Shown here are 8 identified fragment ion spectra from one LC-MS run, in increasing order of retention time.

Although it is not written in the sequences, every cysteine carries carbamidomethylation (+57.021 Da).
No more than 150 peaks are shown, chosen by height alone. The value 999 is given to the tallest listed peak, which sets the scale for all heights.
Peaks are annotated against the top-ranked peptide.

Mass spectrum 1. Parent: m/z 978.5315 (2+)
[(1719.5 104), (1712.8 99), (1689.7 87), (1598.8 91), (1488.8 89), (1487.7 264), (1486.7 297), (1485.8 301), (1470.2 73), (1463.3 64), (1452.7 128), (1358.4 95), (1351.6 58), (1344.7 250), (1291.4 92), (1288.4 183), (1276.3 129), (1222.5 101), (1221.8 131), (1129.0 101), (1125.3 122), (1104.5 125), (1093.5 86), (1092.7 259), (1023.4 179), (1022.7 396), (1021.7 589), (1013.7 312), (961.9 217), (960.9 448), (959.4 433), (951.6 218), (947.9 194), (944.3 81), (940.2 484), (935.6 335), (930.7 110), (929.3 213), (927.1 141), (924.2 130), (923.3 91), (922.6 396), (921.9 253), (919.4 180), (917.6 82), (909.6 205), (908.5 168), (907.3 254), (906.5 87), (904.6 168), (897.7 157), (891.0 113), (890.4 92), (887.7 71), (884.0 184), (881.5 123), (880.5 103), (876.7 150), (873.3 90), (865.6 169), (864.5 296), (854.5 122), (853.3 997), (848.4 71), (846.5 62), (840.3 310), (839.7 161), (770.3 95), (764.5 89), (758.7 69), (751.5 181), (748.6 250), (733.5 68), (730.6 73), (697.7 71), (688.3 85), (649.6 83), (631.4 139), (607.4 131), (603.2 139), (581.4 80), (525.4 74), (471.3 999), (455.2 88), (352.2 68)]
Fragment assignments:
471.3: y4
1021.7: y10
1092.7: y11 +A
864.5: b7
935.6: b8 +A
1485.8: b14
906.5: y9-H2O
846.5: b7-H2O
917.6: b8-H2O
865.6: b7 isotope
1022.7: y10 isotope
1093.5: y11 isotope
1486.7: b14 isotope
Leading candidate: HQKVLEEAPAPGIDPQAR, probability 99%
Chemical formula: C85H138N26O27; Bond coverage: 3 of 17; Stretches of unproven order: H1-E7, P9-D14, P15-R18

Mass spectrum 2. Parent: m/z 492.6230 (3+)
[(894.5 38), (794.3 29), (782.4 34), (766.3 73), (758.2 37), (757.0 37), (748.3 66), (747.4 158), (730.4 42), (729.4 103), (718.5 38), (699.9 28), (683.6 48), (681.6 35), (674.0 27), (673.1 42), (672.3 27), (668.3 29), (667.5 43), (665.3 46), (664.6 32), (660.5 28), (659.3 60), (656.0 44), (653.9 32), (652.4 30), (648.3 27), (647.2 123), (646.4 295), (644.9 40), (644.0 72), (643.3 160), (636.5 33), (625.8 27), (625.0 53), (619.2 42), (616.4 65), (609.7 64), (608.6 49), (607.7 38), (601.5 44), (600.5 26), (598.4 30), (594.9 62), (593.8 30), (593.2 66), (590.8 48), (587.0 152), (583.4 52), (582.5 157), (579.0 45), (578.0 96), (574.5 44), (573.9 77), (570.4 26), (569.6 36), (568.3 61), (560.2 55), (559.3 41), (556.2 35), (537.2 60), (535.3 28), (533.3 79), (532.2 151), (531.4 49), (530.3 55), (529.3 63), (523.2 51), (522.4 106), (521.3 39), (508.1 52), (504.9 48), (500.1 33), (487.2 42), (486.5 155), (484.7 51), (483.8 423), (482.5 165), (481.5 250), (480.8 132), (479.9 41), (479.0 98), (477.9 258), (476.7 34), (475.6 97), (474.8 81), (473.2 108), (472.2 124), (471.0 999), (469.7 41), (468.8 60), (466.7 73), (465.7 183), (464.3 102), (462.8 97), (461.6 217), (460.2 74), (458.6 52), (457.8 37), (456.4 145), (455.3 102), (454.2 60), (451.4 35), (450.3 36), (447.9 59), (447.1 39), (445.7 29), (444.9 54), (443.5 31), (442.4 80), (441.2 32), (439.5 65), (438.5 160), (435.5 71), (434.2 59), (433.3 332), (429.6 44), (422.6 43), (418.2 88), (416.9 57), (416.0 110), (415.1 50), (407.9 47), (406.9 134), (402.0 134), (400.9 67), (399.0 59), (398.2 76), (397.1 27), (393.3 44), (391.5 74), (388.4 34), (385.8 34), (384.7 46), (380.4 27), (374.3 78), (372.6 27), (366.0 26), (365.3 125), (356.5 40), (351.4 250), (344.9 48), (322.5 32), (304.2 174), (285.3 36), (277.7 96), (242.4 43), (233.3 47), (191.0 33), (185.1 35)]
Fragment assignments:
304.2: y2 +ER
433.3: y3 +E
532.2: y4 +V
646.4: y5 +N
747.4: y6 +T
894.5: y7 +F
285.3: b2 +RK
582.5: b5 +IAL
729.4: b6 +F
416.0: b7(2+) +T
522.4: b9(2+) +NV
587.0: b10(2+) +E
406.9: b7-H2O(2+)
578.0: b10-H2O(2+)
365.3: b6(2+) or y6-H2O(2+)
434.2: y3 isotope
583.4: b5 isotope
647.2: y5 isotope
748.3: y6 isotope
Leading candidate: RKIALFTNVEER, probability 99%
Chemical formula: C65H110N20O19; Bond coverage: 7 of 11; Stretches of unproven order: R1-K2, I3-L5, E11-R12

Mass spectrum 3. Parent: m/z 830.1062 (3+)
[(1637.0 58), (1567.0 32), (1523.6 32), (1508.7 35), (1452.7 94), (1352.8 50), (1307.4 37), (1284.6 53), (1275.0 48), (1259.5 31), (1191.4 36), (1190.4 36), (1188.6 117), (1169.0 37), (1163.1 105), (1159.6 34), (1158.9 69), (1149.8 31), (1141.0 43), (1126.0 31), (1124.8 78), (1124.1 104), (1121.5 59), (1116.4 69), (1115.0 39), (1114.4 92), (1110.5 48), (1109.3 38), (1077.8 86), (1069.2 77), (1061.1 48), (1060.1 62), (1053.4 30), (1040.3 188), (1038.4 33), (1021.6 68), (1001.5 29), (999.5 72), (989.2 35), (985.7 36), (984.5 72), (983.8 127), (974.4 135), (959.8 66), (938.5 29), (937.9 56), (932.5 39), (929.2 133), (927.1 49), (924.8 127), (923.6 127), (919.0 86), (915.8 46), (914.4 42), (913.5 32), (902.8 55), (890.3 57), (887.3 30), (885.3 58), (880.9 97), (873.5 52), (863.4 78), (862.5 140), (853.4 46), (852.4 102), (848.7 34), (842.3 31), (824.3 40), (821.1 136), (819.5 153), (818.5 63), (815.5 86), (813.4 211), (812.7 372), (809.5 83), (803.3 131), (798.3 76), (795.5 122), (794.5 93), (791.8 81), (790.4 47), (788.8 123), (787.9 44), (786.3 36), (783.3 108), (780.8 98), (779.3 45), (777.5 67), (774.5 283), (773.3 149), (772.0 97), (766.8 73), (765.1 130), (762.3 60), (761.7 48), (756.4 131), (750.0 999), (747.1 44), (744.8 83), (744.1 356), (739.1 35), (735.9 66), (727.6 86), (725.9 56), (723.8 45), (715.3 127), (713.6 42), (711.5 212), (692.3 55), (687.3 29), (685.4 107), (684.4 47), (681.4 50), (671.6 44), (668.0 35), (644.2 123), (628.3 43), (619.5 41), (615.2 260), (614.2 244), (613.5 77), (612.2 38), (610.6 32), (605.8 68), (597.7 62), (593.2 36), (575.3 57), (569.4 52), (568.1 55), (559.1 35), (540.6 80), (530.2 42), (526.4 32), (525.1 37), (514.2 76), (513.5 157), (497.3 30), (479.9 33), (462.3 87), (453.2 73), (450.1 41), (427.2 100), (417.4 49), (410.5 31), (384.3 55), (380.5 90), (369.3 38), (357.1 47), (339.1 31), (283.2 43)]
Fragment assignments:
614.2: y6
715.3: y7 +T
852.4: y8 +H
923.6: y9 +A
462.3: y9(2+)
1038.4: y10 +D
862.5: y16(2+)
919.0: y17(2+) +L
983.8: y18(2+) +E
1040.3: y19(2+) +I
1124.1: y21(2+) +PA
750.0: y21(3+)
339.1: b4
783.3: b15(2+)
974.4: y18-H2O(2+)
774.5: b15-H2O(2+)
929.2: b18-H2O(2+)
1188.6: y23(2+) or a12
853.4: y8 isotope
Leading candidate: IGAPAIELHTGRYADAHTPAEAAR, probability 99%
Chemical formula: C108H170N34O34; Bond coverage: 11 of 23; Stretches of unproven order: I1-A3, H9-A14, P19-R24

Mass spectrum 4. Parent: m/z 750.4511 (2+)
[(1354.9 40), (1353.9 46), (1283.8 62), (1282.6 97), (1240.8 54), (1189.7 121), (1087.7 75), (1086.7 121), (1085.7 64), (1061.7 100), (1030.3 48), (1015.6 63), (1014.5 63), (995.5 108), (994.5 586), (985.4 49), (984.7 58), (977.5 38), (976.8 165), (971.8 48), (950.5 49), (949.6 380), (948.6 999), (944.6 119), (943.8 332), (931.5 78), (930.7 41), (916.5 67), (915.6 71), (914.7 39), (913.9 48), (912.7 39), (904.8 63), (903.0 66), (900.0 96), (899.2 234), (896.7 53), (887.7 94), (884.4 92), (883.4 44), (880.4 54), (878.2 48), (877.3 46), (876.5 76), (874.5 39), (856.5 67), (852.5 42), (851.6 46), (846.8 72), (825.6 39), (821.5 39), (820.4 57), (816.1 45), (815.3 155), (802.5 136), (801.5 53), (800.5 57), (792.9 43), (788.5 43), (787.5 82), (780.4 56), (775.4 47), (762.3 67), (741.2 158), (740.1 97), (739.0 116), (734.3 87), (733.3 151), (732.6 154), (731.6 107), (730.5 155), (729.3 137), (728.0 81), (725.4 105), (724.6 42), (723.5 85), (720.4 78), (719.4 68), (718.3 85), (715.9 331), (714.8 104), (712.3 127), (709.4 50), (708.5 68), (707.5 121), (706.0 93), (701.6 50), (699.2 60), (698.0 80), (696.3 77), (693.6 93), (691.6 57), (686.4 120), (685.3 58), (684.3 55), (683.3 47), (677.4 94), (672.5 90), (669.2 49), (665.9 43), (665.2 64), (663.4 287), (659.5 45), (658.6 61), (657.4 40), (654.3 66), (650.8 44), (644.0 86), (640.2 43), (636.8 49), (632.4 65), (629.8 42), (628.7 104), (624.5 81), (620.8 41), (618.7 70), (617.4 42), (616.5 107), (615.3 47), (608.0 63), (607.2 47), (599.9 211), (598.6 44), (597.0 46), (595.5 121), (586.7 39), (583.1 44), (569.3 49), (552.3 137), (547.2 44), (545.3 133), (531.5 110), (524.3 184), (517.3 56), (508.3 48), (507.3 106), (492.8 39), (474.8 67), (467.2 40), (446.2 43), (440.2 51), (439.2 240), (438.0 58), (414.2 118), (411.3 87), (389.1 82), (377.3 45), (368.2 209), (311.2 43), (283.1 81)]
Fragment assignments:
414.2: y4
624.5: y6 +PL
780.4: y7 +R
851.6: y8 +A
948.6: y9 +P
1061.7: y10 +I
531.5: y10(2+)
1189.7: y12 +GA
595.5: y12(2+)
311.2: b2 +YF
368.2: b3 +G
439.2: b4 +A
552.3: b5 +I
720.4: b7 +PA
876.5: b8 +R
1086.7: b10 +PL
1282.6: b12 +PV
283.1: a2
524.3: a5
440.2: b4 isotope
877.3: b8 isotope
949.6: y9 isotope
1087.7: b10 isotope
1283.8: b12 isotope
Leading candidate: YFGAIPARPLPVAK, probability 99%
Chemical formula: C73H114N18O16; Bond coverage: 9 of 13; Stretches of unproven order: Y1-F2, P9-L10, P11-V12, A13-K14

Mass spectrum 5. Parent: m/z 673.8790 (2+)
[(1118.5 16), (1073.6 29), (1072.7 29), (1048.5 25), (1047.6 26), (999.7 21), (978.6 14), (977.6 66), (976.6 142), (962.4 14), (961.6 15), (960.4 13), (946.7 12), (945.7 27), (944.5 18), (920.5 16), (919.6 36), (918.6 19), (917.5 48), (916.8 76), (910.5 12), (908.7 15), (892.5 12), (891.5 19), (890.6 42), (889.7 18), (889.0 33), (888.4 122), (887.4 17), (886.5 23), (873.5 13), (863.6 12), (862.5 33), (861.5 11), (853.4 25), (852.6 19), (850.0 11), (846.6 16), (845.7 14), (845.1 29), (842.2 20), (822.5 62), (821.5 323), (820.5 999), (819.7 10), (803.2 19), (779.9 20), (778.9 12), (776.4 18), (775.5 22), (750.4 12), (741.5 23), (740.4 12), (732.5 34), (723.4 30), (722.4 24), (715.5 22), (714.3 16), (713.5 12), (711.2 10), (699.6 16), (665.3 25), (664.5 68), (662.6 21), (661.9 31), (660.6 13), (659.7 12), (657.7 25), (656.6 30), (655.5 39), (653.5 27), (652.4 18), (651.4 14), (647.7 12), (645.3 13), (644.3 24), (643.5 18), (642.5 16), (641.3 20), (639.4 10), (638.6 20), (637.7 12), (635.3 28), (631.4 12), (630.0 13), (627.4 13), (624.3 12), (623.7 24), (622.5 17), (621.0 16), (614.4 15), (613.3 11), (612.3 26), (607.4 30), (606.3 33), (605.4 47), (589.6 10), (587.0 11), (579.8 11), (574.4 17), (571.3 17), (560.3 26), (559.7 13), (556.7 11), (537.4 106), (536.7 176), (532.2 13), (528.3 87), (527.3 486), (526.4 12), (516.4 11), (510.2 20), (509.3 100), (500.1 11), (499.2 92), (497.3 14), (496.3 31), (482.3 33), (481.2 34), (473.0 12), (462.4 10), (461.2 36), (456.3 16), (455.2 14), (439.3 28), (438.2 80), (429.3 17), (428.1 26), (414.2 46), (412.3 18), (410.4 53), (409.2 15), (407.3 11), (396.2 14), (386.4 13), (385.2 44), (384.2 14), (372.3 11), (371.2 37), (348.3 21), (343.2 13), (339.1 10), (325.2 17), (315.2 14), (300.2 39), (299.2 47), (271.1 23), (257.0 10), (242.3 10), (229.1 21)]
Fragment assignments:
348.3: y3 +NSK
461.2: y4 +I
560.3: y5 +V
723.4: y6 +Y
820.5: y7 +P
919.6: y8 +V
976.6: y9 +G
1047.6: y10 +A
229.1: b2 +LD
300.2: b3 +A
371.2: b4 +A
428.1: b5 +G
527.3: b6 +V
886.5: b9 +PYV
509.3: b6-H2O
499.2: a6
372.3: b4 isotope
462.4: y4 isotope
510.2: b6-H2O isotope
528.3: b6 isotope
821.5: y7 isotope
920.5: y8 isotope
977.6: y9 isotope
Leading candidate: LDAAGVPYVINSK, probability 99%
Chemical formula: C61H99N15O19; Bond coverage: 9 of 12; Stretches of unproven order: L1-D2, N11-K13

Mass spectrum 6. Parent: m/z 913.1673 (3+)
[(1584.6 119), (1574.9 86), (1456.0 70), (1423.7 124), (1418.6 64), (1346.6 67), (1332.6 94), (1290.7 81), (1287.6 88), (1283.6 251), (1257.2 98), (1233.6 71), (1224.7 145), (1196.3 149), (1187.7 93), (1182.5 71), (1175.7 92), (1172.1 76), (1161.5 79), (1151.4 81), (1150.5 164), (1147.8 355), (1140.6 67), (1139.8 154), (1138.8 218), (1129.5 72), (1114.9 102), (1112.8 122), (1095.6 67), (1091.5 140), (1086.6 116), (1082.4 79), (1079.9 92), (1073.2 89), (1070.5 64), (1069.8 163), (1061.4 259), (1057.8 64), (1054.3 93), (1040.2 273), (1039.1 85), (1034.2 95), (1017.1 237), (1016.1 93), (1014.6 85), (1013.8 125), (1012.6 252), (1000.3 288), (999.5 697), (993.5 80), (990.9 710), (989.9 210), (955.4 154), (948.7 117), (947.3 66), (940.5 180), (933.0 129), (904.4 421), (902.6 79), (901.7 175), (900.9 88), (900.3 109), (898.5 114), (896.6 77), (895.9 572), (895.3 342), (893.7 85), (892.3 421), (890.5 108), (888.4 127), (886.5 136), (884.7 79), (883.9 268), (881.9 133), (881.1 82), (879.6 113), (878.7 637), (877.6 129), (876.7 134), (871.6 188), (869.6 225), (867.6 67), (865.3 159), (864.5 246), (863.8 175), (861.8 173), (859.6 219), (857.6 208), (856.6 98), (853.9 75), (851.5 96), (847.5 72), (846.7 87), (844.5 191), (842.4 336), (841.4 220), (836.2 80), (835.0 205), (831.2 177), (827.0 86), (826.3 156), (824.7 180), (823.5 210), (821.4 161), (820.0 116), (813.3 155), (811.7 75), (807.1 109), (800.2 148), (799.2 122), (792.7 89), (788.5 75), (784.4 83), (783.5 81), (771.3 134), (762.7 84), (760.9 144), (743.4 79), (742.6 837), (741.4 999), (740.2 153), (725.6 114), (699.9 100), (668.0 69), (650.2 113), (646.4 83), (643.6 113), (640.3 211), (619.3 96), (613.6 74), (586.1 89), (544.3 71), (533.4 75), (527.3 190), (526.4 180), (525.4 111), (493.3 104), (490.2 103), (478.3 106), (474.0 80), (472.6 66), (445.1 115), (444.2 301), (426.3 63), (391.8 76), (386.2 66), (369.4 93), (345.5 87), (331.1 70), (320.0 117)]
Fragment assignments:
444.2: y4
741.4: y7 +PSL
842.4: y8 +T
955.4: y9 +L
1012.6: y10 +G
835.0: b16(2+)
892.3: b18(2+) +GG
948.7: b19(2+) +L
999.5: b20(2+) +T
1147.8: b23(2+) +PSL
1196.3: b24(2+) +P
426.3: y4-H2O
993.5: b9-H2O
863.8: b17(2+) or y18(2+)
445.1: y4 isotope
1013.8: y10 isotope
Leading candidate: RNQLGLLSEEEGVATAGGLTPSLPATR, probability 90%
Chemical formula: C116H197N35O41; Bond coverage: 7 of 26; Stretches of unproven order: R1-A16, P21-L23, A25-R27

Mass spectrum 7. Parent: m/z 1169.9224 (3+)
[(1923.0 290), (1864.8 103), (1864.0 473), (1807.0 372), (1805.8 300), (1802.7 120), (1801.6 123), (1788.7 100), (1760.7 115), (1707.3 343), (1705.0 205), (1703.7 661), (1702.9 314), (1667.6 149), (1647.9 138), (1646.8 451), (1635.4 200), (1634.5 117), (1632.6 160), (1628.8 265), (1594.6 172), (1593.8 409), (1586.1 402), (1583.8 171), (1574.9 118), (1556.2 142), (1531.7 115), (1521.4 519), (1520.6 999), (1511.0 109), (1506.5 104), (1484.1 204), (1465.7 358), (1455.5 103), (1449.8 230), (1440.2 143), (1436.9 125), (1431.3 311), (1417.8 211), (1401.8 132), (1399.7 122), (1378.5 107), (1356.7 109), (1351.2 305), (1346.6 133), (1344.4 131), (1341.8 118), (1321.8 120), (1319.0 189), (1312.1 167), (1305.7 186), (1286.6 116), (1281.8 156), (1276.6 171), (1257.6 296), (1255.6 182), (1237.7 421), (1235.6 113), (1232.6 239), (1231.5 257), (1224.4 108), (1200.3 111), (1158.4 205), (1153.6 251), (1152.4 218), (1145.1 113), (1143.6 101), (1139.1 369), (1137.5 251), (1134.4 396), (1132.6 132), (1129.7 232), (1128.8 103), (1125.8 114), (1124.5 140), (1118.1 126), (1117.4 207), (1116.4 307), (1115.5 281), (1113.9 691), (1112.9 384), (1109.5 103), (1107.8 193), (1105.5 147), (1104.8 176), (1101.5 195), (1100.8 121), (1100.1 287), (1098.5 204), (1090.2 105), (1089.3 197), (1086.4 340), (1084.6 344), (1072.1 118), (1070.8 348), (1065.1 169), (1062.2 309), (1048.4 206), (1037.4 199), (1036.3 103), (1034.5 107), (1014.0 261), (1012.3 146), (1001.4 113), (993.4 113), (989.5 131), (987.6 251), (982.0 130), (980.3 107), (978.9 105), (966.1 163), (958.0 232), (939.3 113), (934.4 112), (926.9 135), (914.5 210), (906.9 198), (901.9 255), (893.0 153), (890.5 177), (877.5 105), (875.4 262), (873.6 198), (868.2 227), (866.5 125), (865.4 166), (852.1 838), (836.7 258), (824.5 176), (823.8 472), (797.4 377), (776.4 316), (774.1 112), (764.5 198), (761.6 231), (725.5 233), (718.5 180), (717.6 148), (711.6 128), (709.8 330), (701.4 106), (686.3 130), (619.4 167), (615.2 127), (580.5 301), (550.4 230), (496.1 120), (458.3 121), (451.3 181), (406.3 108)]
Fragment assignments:
451.3: y3 +IYR
580.5: y4 +E
717.6: y5 +H
873.6: y7 +GV
1116.4: y9 +QD
1231.5: y10 +D
1417.8: y11 +W
1702.9: y14 +GPM
852.1: y14(2+)
958.0: y16(2+) +LV
1465.7: b14
1593.8: b16 +GA
797.4: b16(2+)
1139.1: b22(2+)
1346.6: b26(2+)
1586.1: b30(2+)
1667.6: b31(2+) +Y
1399.7: y11-H2O
1531.7: y12-NH3
1628.8: y13-NH3
1117.4: y9 isotope
1232.6: y10 isotope
1594.6: b16 isotope
Leading candidate: GLADLPIEEGRENAGALVGPMWDQDGVHEIYR, probability 99%
Chemical formula: C153H235N43O50S; Bond coverage: 13 of 31; Stretches of unproven order: G1-A14, G15-A16, L17-V18, G19-M21, Q24-D25

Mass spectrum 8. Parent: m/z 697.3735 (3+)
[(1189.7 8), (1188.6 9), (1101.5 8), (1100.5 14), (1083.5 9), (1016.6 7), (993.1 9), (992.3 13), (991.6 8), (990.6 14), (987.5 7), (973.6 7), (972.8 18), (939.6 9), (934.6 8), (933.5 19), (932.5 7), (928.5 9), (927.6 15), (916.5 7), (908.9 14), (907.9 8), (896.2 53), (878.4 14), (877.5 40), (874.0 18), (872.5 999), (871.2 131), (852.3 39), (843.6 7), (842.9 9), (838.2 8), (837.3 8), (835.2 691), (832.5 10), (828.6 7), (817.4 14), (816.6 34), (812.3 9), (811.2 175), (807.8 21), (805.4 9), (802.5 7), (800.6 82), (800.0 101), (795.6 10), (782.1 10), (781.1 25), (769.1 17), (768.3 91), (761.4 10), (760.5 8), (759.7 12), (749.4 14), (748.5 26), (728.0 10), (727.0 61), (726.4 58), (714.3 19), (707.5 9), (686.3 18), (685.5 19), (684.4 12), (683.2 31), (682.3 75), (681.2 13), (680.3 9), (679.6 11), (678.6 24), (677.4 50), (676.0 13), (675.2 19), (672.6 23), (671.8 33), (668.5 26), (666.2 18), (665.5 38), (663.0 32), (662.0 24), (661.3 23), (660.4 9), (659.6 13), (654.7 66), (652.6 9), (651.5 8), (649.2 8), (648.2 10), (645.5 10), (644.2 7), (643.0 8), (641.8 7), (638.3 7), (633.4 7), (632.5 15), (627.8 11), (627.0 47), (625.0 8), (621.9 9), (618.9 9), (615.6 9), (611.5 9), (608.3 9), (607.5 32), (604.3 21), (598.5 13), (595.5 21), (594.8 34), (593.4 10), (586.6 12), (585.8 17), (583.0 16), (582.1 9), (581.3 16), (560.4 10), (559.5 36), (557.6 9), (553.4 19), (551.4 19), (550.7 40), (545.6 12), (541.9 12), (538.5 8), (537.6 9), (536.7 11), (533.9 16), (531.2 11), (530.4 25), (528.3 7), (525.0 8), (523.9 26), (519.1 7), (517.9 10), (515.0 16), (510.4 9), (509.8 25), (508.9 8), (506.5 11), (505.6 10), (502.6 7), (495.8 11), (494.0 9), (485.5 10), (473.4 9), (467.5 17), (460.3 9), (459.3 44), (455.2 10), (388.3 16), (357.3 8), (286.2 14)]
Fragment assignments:
459.3: y4
530.4: y5 +A
677.4: y6 +F
748.5: y7 +A
877.5: y8 +E
550.7: b9(2+)
607.5: b10(2+) +I
671.8: b11(2+) +E
781.1: b13(2+) +AF
816.6: b14(2+) +A
460.3: y4 isotope
531.2: y5 isotope
678.6: y6 isotope
749.4: y7 isotope
878.4: y8 isotope
Leading candidate: EQRLSDEELIEAFAALQK, probability 90%
Chemical formula: C91H148N24O32; Bond coverage: 6 of 17; Stretches of unproven order: E1-L9, A15-K18

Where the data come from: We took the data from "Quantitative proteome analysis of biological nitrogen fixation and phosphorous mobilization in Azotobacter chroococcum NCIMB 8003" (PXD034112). Cells washed in phosphate buffer, sonicated, proteins precipitated with 2D Clean-Up kit, resuspended in urea buffer; label-free LC-MS/MS on Orbitrap Fusion. Experimental condition: organism: Azotobacter chroococcum; strain: NCIMB 8003; material: cells. The digestion used trypsin. Acquired on Orbitrap Fusion with CID. Fragment m/z values are accurate only to about 0.5.